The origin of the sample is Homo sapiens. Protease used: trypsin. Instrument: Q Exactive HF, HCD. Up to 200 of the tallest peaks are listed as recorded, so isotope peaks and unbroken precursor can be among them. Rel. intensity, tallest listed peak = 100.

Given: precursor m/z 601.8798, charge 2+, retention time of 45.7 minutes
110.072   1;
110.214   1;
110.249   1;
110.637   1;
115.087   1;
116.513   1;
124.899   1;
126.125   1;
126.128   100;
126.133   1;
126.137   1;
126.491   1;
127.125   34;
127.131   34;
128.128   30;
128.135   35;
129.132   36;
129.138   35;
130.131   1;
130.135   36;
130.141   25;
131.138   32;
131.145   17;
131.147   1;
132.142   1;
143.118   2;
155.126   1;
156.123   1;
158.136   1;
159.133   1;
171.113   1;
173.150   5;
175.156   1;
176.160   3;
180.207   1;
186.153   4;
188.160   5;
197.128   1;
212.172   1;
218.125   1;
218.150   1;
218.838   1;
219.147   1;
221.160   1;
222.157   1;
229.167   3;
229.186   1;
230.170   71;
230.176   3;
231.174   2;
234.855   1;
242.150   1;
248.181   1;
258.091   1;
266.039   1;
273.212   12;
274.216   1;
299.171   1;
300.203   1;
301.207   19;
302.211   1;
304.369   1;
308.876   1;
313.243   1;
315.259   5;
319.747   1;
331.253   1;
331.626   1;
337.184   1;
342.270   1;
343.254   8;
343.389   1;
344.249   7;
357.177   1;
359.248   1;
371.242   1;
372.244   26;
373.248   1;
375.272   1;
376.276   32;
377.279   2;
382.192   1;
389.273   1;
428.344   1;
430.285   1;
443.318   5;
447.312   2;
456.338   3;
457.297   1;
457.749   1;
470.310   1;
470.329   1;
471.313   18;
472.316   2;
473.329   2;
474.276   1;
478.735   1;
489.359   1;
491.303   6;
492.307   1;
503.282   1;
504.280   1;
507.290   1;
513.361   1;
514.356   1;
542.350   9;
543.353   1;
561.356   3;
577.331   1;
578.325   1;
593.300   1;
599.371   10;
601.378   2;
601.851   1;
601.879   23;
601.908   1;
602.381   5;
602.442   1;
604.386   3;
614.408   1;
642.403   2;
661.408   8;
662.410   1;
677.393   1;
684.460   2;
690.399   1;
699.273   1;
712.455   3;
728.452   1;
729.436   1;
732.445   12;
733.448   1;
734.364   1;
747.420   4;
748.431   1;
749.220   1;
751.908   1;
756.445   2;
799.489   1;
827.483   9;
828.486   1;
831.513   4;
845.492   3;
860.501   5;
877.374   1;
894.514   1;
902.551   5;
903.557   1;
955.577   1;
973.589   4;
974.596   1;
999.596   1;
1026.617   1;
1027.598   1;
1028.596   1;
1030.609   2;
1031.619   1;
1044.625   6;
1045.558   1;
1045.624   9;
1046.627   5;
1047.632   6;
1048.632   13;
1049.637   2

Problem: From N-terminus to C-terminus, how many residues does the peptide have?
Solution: 8 residues long.

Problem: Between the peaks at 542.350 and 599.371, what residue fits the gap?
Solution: The distance between the peaks is 57.021, which fits the residue mass of glycine (G), 57.021.

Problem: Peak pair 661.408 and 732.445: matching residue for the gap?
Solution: The two peaks differ by 71.037; this matches alanine (A), residue mass 71.037.

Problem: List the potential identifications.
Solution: [TMT6plex]-AAVAGLDK[TMT6plex]
Confidence in the match: 99%

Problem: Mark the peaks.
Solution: 126.125 [reporter]; 126.128 [reporter]; 126.133 [reporter]; 126.137 [reporter]; 127.125 [reporter]; 127.131 [reporter]; 128.128 [reporter]; 128.135 [reporter]; 129.132 [reporter]; 129.138 [reporter]; 130.131 [reporter]; 130.135 [reporter]; 130.141 [reporter]; 131.138 [reporter]; 131.145 [reporter]; 131.147 [reporter]; 132.142 [reporter iso1]; 143.118 [int(AV-CO)]; 171.113 [int(AV)]; 230.170 [intact tag]; 231.174 [intact tag iso1]; 242.150 [int(AVA)]; 273.212 [a1]; 274.216 [a1 iso1]; 299.171 [int(AVAG)]; 301.207 [b1]; 302.211 [b1 iso1]; 344.249 [a2]; 357.177 [int(AGLD)]; 359.248 [y1-NH3]; 372.244 [b2]; 373.248 [b2 iso1]; 376.276 [y1]; 377.279 [y1 iso1]; 443.318 [a3]; 471.313 [b3]; 472.316 [b3 iso1]; 474.276 [y2-NH3]; 491.303 [y2]; 492.307 [y2 iso1]; 514.356 [a4]; 542.350 [b4]; 543.353 [b4 iso1]; 599.371 [b5]; 601.879 [precursor²⁺]; 602.381 [precursor²⁺ iso1]; 604.386 [y3]; 661.408 [y4]; 662.410 [y4 iso1]; 684.460 [a6]; 712.455 [b6]; 732.445 [y5]; 733.448 [y5 iso1]; 799.489 [a7]; 827.483 [b7]; 828.486 [b7 iso1]; 831.513 [y6]; 902.551 [y7]; 903.557 [y7 iso1]

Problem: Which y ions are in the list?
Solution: y1, y2, y3, y4, y5, y6 and y7.